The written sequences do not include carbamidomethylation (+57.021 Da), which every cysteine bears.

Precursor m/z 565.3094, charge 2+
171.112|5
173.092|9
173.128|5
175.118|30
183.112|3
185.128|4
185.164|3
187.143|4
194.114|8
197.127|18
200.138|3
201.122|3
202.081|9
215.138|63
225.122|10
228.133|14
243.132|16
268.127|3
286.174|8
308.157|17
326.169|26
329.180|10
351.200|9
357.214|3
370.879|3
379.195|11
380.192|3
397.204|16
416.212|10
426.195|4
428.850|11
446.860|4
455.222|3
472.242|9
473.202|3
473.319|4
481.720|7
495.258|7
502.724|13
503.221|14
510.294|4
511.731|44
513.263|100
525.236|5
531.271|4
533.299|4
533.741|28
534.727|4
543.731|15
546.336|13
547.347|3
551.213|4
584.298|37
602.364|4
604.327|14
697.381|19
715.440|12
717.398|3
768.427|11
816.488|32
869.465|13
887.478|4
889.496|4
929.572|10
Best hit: Q[+0.9840]LATMAPLQR (prob. 55%)
Annotation: 175.118 (y1), 215.138 (a2), 225.122 (b2-H2O), 243.132 (b2), 286.174 (a3), 397.204 (b4-H2O), 869.465 (y8-H2O), 887.478 (y8)

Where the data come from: Species sampled: Homo sapiens. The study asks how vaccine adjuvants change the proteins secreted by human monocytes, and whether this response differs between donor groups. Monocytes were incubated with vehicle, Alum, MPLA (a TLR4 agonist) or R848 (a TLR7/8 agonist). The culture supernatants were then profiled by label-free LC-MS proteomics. Sample details: material: monocyte culture supernatant (secretome); method: SDS-PAGE in-gel digest, nanoLC-MS/MS Q Exactive HCD, label-free. The spectra were recorded with HCD fragmentation.